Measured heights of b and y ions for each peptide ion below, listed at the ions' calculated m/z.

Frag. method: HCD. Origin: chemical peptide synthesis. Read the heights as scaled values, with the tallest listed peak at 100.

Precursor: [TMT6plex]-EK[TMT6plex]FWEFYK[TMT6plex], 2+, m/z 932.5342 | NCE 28
359.213 | 34 b1
376.276 | 91 y1
539.339 | 54 y2
589.834 | 17 b5++
663.368 | 24 b6++
686.407 | 73 y3
716.471 | 63 b2
744.900 | 9 b7++
753.431 | 48 y7++
815.450 | 38 y4
863.539 | 58 b3
1001.529 | 48 y5
1049.618 | 36 b4
1148.598 | 43 y6
1178.661 | 100 b5
1325.729 | 65 b6
1488.793 | 38 b7
1505.856 | 18 y7

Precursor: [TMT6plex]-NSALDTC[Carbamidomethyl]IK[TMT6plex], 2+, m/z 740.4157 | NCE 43
344.213 | 52 b1
376.276 | 100 y1
431.245 | 54 b2
489.360 | 19 y2
502.282 | 48 b3
615.366 | 18 b4
649.390 | 10 y3
730.393 | 67 b5
750.438 | 23 y4
831.441 | 7 b6
865.465 | 10 y5
978.549 | 5 y6
991.472 | 17 b7

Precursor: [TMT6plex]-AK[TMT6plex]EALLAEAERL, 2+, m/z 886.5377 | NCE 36
288.203 | 67 y2
301.207 | 27 b1
417.246 | 10 y3
488.283 | 79 y4
542.860 | 52 b6++
578.379 | 51 b7++
642.900 | 100 b8++
658.465 | 24 b2
678.419 | 56 b9++
688.362 | 18 y6
736.438 | 25 y11++
742.940 | 45 b10++
787.508 | 36 b3
801.446 | 24 y7
820.990 | 61 b11++
858.545 | 37 b4
914.531 | 14 y8
971.629 | 44 b5
985.568 | 53 y9
1084.713 | 32 b6
1114.610 | 22 y10
1155.750 | 27 b7
1284.793 | 44 b8
1471.868 | 12 y11
1484.872 | 20 b10

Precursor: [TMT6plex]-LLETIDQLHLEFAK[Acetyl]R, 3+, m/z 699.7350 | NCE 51
175.119 | 52 y1
343.254 | 99 b1
345.224 | 6 y2
416.262 | 9 y3
456.338 | 58 b2
563.330 | 28 y4
585.381 | 100 b3
686.429 | 61 b4
692.373 | 21 y5
799.513 | 9 b5
805.457 | 21 y6
914.540 | 39 b6
942.516 | 7 y7
1042.598 | 8 b7

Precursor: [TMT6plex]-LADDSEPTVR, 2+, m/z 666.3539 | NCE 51
175.119 | 100 y1
274.187 | 10 y2
343.254 | 35 b1
375.235 | 2 y3
414.291 | 18 b2
472.288 | 42 y4
529.318 | 32 b3
601.330 | 2 y5
644.345 | 69 b4
688.362 | 13 y6
731.377 | 18 b5
803.389 | 4 y7
860.420 | 11 b6
989.453 | 1 y9

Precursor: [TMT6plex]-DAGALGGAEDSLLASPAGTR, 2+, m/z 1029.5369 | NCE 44
175.119 | 34 y1
276.167 | 5 y2
333.188 | 6 y3
345.197 | 100 b1
404.225 | 4 y4
416.234 | 37 b2
473.256 | 87 b3
501.278 | 28 y5
544.293 | 79 b4
588.310 | 13 y6
657.377 | 31 b5
659.347 | 10 y7
714.398 | 21 b6
771.420 | 30 b7
772.431 | 12 y8
842.457 | 16 b8
885.515 | 5 y9
971.500 | 7 b9
972.547 | 40 y10
1086.526 | 20 b10
1173.558 | 11 b11
1286.643 | 3 b12
1287.654 | 2 y13
1344.675 | 2 y14
1401.697 | 6 y15
1514.781 | 2 y16
1642.839 | 1 y18
1713.877 | 3 y19

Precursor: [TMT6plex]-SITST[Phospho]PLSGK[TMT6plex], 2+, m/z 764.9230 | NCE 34
317.202 | 25 b1
376.276 | 22 y1
430.286 | 23 b2
433.297 | 16 y2
520.329 | 19 y3
531.334 | 22 b3
618.366 | 11 b4
633.413 | 5 y4
730.466 | 100 y5

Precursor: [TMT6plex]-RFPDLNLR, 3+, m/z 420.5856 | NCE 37
175.119 | 48 y1
193.639 | 35 b1++
267.173 | 3 b2++
288.203 | 14 y2
315.700 | 4 b3++
364.208 | 7 y6++
373.213 | 100 b4++
386.271 | 6 b1
402.246 | 34 y3
429.755 | 13 b5++
486.777 | 50 b6++
515.330 | 86 y4
533.340 | 1 b2
543.319 | 8 b7++
630.357 | 43 y5
727.410 | 34 y6
745.419 | 9 b4
858.503 | 4 b5
874.478 | 12 y7
972.546 | 6 b6

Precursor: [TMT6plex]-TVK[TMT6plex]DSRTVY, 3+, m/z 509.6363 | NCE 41
182.081 | 13 y1
281.150 | 5 y2
331.218 | 16 b1
394.276 | 18 b3++
430.286 | 11 b2
451.789 | 100 b4++
495.305 | 25 b5++
538.298 | 3 y4
549.311 | 3 y7++
573.356 | 3 b6++
598.845 | 5 y8++
625.330 | 95 y5
673.414 | 5 b8++
740.357 | 5 y6

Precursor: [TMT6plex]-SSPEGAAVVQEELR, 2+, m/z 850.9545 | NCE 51
175.119 | 100 y1
288.203 | 50 y2
317.202 | 73 b1
404.234 | 59 b2
417.246 | 11 y3
546.288 | 3 y4
630.330 | 24 b4
674.347 | 2 y5
687.351 | 75 b5
758.388 | 66 b6
773.415 | 3 y6
829.425 | 39 b7
872.484 | 1 y7
928.494 | 6 b8
943.521 | 1 y8
1014.558 | 1 y9
1071.579 | 2 y10

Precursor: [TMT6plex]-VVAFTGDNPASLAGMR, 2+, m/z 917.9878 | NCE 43
175.119 | 31 y1
306.159 | 5 y2
329.239 | 100 b1
363.181 | 8 y3
428.307 | 59 b2
434.218 | 11 y4
499.344 | 45 b3
547.302 | 7 y5
634.334 | 8 y6
646.413 | 19 b4
747.460 | 8 b5
802.424 | 26 y8
804.482 | 2 b6
916.467 | 60 y9
919.509 | 21 b7
1031.494 | 3 y10
1033.552 | 18 b8
1088.515 | 8 y11
1189.563 | 7 y12
1336.631 | 6 y13
1407.669 | 10 y14
1506.737 | 8 y15

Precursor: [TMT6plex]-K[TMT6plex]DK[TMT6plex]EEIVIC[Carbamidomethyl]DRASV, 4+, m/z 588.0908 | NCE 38
118.086 | 14 y1
205.118 | 9 y2
294.218 | 7 b1++
351.731 | 36 b2++
353.909 | 5 b3+++
396.923 | 20 b4+++
432.257 | 23 y4
439.938 | 100 b5+++
477.632 | 59 b6+++
510.655 | 61 b7+++
547.283 | 7 y5
548.350 | 25 b8+++
594.881 | 5 b4++
601.693 | 5 b9+++
640.036 | 18 b10+++
659.403 | 27 b5++
702.455 | 7 b2
707.314 | 30 y6
715.945 | 23 b6++
765.479 | 18 b7++
820.398 | 32 y7
822.021 | 5 b8++
824.451 | 11 y12++
919.467 | 14 y8
1032.551 | 9 y9
1161.593 | 5 y10